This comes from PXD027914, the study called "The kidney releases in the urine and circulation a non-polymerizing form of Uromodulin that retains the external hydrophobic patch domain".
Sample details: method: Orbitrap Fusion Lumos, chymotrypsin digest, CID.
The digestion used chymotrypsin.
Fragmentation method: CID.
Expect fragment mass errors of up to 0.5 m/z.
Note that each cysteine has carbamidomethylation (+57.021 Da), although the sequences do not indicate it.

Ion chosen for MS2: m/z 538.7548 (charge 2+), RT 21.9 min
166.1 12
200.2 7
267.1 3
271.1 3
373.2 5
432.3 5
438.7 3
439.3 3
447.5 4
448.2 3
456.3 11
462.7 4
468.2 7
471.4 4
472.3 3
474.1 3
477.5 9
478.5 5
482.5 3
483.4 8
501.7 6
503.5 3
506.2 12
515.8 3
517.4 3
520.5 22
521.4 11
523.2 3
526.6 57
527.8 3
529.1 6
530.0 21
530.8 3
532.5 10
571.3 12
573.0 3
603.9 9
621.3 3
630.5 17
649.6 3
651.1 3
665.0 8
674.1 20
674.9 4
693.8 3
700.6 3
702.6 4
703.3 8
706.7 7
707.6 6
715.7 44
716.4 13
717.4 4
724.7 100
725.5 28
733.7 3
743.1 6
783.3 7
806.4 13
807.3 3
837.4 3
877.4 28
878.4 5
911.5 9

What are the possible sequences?
AQAGGADPDKF 99%

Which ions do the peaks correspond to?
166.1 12 [y1]
200.2 7 [b2]
267.1 3 [unknown]
271.1 3 [b3]
373.2 5 [unknown]
432.3 5 [unknown]
438.7 3 [unknown]
439.3 3 [unknown]
447.5 4 [unknown]
448.2 3 [unknown]
456.3 11 [b6]
462.7 4 [unknown]
468.2 7 [unknown]
471.4 4 [unknown]
472.3 3 [unknown]
474.1 3 [unknown]
477.5 9 [unknown]
478.5 5 [unknown]
482.5 3 [unknown]
483.4 8 [unknown]
501.7 6 [unknown]
503.5 3 [unknown]
506.2 12 [y4]
515.8 3 [unknown]
517.4 3 [unknown]
520.5 22 [unknown]
521.4 11 [unknown]
523.2 3 [unknown]
526.6 57 [unknown]
527.8 3 [unknown]
529.1 6 [unknown]
530.0 21 [prec-H2O 2+]
530.8 3 [unknown]
532.5 10 [unknown]
571.3 12 [b7]
573.0 3 [unknown]
603.9 9 [unknown]
621.3 3 [y5]
630.5 17 [unknown]
649.6 3 [unknown]
651.1 3 [unknown]
665.0 8 [unknown]
674.1 20 [unknown]
674.9 4 [unknown]
693.8 3 [unknown]
700.6 3 [unknown]
702.6 4 [unknown]
703.3 8 [unknown]
706.7 7 [unknown]
707.6 6 [unknown]
715.7 44 [unknown]
716.4 13 [unknown]
717.4 4 [unknown]
724.7 100 [unknown]
725.5 28 [unknown]
733.7 3 [unknown]
743.1 6 [unknown]
783.3 7 [b9]
806.4 13 [y8]
807.3 3 [y8 13C]
837.4 3 [unknown]
877.4 28 [y9]
878.4 5 [y9 13C]
911.5 9 [b10]

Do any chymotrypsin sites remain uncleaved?
No missed sites.

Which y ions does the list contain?
y1, y4, y5, y8 and y9.